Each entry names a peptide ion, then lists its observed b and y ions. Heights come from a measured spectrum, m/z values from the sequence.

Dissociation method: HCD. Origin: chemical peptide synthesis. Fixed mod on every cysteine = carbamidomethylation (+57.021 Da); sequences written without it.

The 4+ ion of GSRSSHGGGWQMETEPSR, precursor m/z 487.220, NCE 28
175.119	9	y1+
180.106	10	y3++
262.151	4	y2+
295.151	2	y5++
359.204	100	y3+
392.178	1	b9++
410.181	24	b12+++
453.195	2	b13+++
486.877	15	b14+++
488.246	71	y4+
549.247	1	b11++
589.294	57	y5+
601.273	1	y16+++
614.767	23	b12++
679.289	10	b13++
718.337	23	y6+
729.813	3	b14++
794.334	1	b15++

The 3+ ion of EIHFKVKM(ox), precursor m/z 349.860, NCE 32
166.053	80	y1+
197.112	7	y3++
294.148	89	y2+
334.694	30	y5++
380.193	11	b3+
393.217	78	y3+
403.223	100	y6++
441.763	33	b7++
459.765	5	y7++
521.312	51	y4+
668.380	40	y5+

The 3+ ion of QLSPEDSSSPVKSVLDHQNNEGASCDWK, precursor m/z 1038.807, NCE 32
147.113	18	y1+
242.150	74	b2+
329.182	63	b3+
333.192	100	y2+
448.219	12	y3+
608.250	13	y4+
695.282	26	y5+
723.297	22	y12++
766.319	7	y6+
823.340	29	y7+
837.352	10	y14++
930.402	35	y16++
952.383	10	y8+
994.450	10	y17++
1028.453	7	b10+
1066.426	11	y9+
1092.511	17	y19++
1136.027	11	y20++
1179.543	14	y21++
1180.469	35	y10+
1223.059	16	y22++
1280.572	7	y23++
1308.527	8	y11+
1342.649	8	b13+
1393.620	22	y25++
1437.136	17	y26++
1445.586	20	y12+

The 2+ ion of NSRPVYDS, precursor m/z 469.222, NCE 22
106.050	44	y1+
202.082	7	b2+
221.077	70	y2+
358.183	24	b3+
359.188	11	b6++
384.140	16	y3+
416.701	36	b7++
554.305	80	b5+
580.261	16	y5+
717.368	100	b6+
736.362	15	y6+
823.394	9	y7+
832.395	86	b7+

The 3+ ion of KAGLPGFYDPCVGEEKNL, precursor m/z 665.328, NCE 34
132.102	15	y1+
200.139	10	b2+
246.145	18	y2+
257.161	4	b3+
370.245	77	b4+
374.240	34	y3+
467.298	6	b5+
475.243	4	b9++
503.282	23	y4+
523.253	43	y9++
524.319	30	b6+
603.784	4	b11++
632.325	10	y5+
671.388	66	b7+
689.346	75	y6+
788.415	27	y7+
834.451	24	b8+
948.445	10	y8+
949.478	100	b9+
1045.498	27	y9+
1206.561	11	b11+

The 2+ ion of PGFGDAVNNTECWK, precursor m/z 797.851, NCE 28
147.113	40	y1+
155.081	62	b2+
302.150	30	b3+
333.192	42	y2+
359.171	20	b4+
474.198	85	b5+
493.223	42	y3+
545.235	24	b6+
622.265	13	y4+
644.304	43	b7+
723.313	27	y5+
758.347	14	b8+
837.356	35	y6+
872.390	12	b9+
951.399	100	y7+
1050.467	44	y8+
1102.480	15	b11+
1121.504	76	y9+
1236.531	12	y10+
1293.553	43	y11+
1448.590	10	b13+
1497.643	24	y13+

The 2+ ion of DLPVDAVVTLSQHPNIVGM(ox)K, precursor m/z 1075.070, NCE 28
147.113	3	y1+
229.118	3	b2+
294.148	3	y2+
326.171	12	b3+
351.170	33	y3+
425.239	6	b4+
450.238	14	y4+
540.266	5	b5+
563.322	4	y5+
611.304	33	b6+
677.365	3	y6+
710.372	36	b7+
720.387	7	y13++
769.922	8	y14++
774.418	50	y7+
805.440	19	y15++
809.440	20	b8+
862.954	11	y16++
910.488	14	b9+
911.477	25	y8+
912.488	5	y17++
961.014	100	y18++
1017.556	13	y19++
1023.572	5	b10+
1039.535	9	y9+
1110.604	4	b11+
1126.567	38	y10+
1239.651	16	y11+
1340.699	29	y12+
1439.767	19	y13+
1538.836	4	y14+

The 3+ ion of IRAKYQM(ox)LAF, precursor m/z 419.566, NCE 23
166.086	100	y1+
237.123	7	y2+
270.192	4	b2+
341.230	1	b3+
380.727	4	b6++
454.245	45	b7++
469.325	2	b4+
510.787	78	b8++
546.305	95	b9++
632.388	1	b5+
760.446	3	b6+
907.482	1	b7+

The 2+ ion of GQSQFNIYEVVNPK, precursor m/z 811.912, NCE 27
147.113	5	y1+
186.087	60	b2+
244.166	57	y2+
273.119	15	b3+
358.208	57	y3+
401.178	8	b4+
457.277	23	y4+
481.271	1	y8++
548.246	12	b5+
556.345	23	y5+
611.827	2	y10++
662.289	3	b6+
675.856	3	y11++
685.388	31	y6+
719.372	5	y12++
775.373	9	b7+
783.402	1	y13++
848.451	100	y7+
938.437	2	b8+
961.535	27	y8+
1067.479	2	b9+
1075.578	53	y9+
1166.548	3	b10+
1222.647	51	y10+
1265.616	2	b11+
1350.705	10	y11+
1379.659	2	b12+
1437.737	26	y12+

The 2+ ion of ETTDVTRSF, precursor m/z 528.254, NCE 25
166.086	8	y1+
231.098	14	b2+
253.118	13	y2+
305.171	1	y5++
332.145	1	b3+
362.685	1	y6++
402.198	1	b7++
409.219	19	y3+
413.209	14	y7++
445.714	4	b8++
447.172	3	b4+
463.733	3	y8++
510.267	100	y4+
546.241	2	b5+
609.336	31	y5+
647.288	1	b6+
724.362	25	y6+
803.389	2	b7+
825.410	30	y7+
890.421	1	b8+
926.458	2	y8+